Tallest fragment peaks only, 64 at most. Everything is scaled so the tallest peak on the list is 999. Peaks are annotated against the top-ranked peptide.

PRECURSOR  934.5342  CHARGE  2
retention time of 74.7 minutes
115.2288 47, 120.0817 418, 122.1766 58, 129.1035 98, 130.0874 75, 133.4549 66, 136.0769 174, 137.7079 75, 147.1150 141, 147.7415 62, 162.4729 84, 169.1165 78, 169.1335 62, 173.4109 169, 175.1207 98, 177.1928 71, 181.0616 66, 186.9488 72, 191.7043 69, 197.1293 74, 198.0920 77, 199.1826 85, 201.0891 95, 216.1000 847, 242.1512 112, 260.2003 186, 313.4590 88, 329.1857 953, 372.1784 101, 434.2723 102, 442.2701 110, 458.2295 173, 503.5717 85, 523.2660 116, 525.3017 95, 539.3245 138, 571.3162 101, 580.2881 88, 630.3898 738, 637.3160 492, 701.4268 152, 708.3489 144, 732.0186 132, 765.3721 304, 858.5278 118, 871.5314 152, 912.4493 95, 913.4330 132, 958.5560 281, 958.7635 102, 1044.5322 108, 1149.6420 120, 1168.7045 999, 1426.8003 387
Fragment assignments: 147.1150 [y1], 630.3898 [y6], 701.4268 [y7], 871.5314 [y9], 1168.7045 [y12], 1426.8003 [y14], 216.1000 [b2], 329.1857 [b3], 442.2701 [b4], 571.3162 [b5], 129.1035 [y1-H2O], 130.0874 [y1-NH3], 198.0920 [b2-H2O], 169.1335 [internal PV-CO], 197.1293 [internal PV], 242.1512 [internal QL], 372.1784 [internal IEE], 539.3245 [internal PISGLA]
Candidate: SQLIEEPISGLAPVTVSK 99%
Mods: none | Chemical formula: C83H142N20O28 | Theoretical neutral mass: 1867.0302 Da | Precursor mass error: +12.6 ppm | Matched intensity: 53% | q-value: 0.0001 | Order not shown by the fragments: S1-Q2, P7-S9, G10-L11, P13-S17

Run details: The proteins were cleaved with trypsin. Acquired on Orbitrap Fusion with HCD.